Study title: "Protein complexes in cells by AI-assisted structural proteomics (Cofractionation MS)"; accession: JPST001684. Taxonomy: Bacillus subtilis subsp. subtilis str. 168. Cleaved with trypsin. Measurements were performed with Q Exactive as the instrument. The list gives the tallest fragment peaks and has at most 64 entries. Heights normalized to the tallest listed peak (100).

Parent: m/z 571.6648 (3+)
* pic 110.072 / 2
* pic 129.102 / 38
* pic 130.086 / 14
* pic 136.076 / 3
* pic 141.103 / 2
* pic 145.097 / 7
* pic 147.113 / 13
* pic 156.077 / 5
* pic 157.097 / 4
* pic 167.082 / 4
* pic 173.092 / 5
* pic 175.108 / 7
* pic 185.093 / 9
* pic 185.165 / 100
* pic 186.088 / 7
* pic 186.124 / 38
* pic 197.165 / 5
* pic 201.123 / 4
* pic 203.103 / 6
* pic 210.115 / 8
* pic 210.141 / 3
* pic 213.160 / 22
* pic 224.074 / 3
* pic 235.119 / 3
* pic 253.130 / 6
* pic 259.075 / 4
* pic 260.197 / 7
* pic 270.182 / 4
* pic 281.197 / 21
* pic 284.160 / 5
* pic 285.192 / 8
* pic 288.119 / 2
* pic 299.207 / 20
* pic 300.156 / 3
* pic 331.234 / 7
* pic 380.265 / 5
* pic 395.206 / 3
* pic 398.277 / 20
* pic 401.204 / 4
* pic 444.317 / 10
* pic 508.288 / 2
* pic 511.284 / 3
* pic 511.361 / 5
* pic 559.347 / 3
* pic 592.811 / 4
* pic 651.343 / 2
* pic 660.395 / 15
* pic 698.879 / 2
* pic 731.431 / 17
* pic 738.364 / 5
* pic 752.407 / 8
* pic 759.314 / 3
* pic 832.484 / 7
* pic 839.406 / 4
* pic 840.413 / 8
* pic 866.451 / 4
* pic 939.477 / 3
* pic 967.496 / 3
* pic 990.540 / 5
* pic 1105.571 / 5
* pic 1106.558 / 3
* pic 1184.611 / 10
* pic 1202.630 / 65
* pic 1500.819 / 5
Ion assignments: y1 at 147.11; y2 at 260.20; y3 at 331.23; y4 at 444.32; y5 at 559.35; y6 at 660.40; y7 at 731.43; y8 at 832.48; y10 at 990.54; y11 at 1105.57; y12 at 1202.63; y15 at 1500.82; b2 at 213.16; b3 at 270.18; b4 at 398.28; b5 at 511.36; y1-H2O at 129.10; y1-NH3 at 130.09; y12-H2O at 1184.61; y12-H2O²⁺ at 592.81; b4-H2O at 380.27; a2 at 185.17; TA-CO internal at 145.10; VG internal at 157.10; TA internal at 173.09; TT-CO internal at 175.11; TT-H2O internal at 185.09; GK internal at 186.12; TT internal at 203.10; VGK internal at 285.19; ATD internal at 288.12; GKL internal at 299.21; DLA internal at 300.16; ATDL internal at 401.20
Putative peptide: LVGKLPN(+0.98)GTTATDLALK 0.99
PTMs: deamidation on N7; Molecular formula: C76H133N19O25; Calculated mass: 1711.9720 Da; Error: +0.3 ppm; Share of listed intensity explained: 78%; Bonds covered: 14 of 16; Source protein: Aconitate hydratase A (citB, P09339); Precursor neutral mass: 1711.973 Da; Stretches of unproven order: L1-V2, G8-T9